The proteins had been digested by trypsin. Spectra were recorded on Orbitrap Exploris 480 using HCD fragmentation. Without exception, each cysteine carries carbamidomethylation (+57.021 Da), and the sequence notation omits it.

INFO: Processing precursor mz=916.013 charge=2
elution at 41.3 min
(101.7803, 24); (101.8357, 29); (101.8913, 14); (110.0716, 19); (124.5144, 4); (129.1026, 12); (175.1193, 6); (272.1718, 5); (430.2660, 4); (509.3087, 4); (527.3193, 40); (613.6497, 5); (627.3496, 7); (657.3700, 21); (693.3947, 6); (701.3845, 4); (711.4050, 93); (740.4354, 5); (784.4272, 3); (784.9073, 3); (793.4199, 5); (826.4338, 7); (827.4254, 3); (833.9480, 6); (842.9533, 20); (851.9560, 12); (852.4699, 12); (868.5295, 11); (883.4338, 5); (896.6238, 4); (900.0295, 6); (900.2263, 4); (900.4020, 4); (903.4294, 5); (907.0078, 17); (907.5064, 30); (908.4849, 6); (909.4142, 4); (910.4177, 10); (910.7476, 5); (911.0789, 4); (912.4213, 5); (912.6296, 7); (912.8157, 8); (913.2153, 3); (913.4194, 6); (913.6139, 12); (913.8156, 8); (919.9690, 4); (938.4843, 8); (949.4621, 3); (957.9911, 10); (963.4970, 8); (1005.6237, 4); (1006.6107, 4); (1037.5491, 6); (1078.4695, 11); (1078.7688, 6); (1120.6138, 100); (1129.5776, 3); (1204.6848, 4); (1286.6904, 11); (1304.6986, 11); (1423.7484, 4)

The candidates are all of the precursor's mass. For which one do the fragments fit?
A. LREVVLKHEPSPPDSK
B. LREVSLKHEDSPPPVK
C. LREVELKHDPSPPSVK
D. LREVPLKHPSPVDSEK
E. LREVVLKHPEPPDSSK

C

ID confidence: firm, 99%
Annotation: {"immonium H": 110.07, "y1-18": 129.10, "y4": 430.27, "y5-18": 509.31, "y5": 527.32, "b5": 627.35, "y7-18": 693.39, "b12^2": 701.38, "y7": 711.41, "b6": 740.44, "b14-18^2": 784.43, "b14-17^2": 784.91, "b14^2": 793.42, "y8": 826.43, "b15-18^2": 833.95, "b15^2": 842.95, "b7": 868.53, "p-18^2": 907.01, "p-17^2": 907.51, "y9": 963.50, "b9": 1120.61, "y11": 1204.68, "b11-18": 1286.69, "b11": 1304.70}